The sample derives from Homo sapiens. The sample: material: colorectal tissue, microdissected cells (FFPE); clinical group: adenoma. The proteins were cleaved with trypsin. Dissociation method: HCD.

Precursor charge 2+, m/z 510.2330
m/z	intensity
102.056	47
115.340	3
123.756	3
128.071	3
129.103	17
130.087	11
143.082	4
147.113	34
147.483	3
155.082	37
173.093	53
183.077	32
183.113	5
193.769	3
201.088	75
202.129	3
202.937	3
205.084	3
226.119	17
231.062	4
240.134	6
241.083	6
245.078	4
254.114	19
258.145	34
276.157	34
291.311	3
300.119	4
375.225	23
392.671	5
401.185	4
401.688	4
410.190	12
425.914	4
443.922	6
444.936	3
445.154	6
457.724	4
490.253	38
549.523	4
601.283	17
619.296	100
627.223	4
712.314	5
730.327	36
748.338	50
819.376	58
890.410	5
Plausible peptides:
#1 EAAEQ[Deamidated]DVEK - 0.99
Modifications: deamidation on Q5 | Elemental formula: C41H66N10O20 | Precursor error: +5.8 ppm | Bond coverage: 8 of 8 | Protein: Large ribosomal subunit protein eL13 (RPL13, P26373) | Location: 201-209 | Taxon: Homo sapiens | Residues whose order the peaks leave open: none
Annotation: [(147.113, "y1"), (276.157, "y2"), (375.225, "y3"), (490.253, "y4"), (619.296, "y5"), (748.338, "y6"), (819.376, "y7"), (410.190, "y7^2"), (890.410, "y8"), (201.088, "b2"), (129.103, "y1-18"), (130.087, "y1-17"), (258.145, "y2-18"), (601.283, "y5-18"), (730.327, "y6-18"), (401.185, "y7-18^2"), (183.077, "b2-18"), (254.114, "b3-18"), (627.223, "b6-18"), (102.056, "a1"), (173.093, "a2"), (143.082, "int. AA"), (245.078, "int. Q[Deamidated]D"), (401.688, "y7-18^2 13C")]